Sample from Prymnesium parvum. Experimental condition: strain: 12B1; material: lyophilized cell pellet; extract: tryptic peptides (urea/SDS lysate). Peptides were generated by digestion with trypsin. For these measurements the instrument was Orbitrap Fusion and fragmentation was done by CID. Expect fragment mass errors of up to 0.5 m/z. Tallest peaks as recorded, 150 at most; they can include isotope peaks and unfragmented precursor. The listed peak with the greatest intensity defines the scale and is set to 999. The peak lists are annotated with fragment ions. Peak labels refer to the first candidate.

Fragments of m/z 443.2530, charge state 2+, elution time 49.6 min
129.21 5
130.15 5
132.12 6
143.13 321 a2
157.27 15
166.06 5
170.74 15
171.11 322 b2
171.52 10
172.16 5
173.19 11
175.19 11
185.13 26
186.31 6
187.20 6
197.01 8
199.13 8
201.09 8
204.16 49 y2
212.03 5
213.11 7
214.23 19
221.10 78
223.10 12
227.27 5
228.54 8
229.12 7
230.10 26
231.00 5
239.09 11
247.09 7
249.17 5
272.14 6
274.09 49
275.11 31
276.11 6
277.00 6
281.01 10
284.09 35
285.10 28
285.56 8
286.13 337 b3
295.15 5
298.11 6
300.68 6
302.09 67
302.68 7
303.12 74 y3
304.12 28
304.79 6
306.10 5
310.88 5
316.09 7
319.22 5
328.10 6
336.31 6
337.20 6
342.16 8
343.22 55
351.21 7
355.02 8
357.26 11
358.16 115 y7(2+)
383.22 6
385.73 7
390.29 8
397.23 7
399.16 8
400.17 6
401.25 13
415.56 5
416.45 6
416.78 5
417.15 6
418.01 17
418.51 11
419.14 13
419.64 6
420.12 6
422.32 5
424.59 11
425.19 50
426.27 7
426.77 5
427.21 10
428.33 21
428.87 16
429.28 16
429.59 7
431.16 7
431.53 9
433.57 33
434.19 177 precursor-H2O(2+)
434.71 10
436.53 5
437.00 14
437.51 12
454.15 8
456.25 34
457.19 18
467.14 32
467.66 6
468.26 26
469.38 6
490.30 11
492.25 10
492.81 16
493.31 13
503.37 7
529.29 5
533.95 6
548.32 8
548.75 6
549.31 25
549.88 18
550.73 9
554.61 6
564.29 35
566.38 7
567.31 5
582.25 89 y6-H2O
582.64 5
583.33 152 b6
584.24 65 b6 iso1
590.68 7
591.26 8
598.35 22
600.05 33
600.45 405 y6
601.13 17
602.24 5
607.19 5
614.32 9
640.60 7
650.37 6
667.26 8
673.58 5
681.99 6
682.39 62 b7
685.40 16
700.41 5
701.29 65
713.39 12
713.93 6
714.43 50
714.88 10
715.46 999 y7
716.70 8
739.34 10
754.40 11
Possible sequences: {"GIDPSLVGK": 0.90}
Mods: none; Monoisotopic mass: 884.4967 Da; Matched intensity: 64%; Cleavages seen: 4 of 8; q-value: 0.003; Source protein: Uncharacterized protein (AB1Y20_015426, A0AB34JYC4); Species: Prymnesium parvum; Stretches of unproven order: G1-I2, P4-L6, G8-K9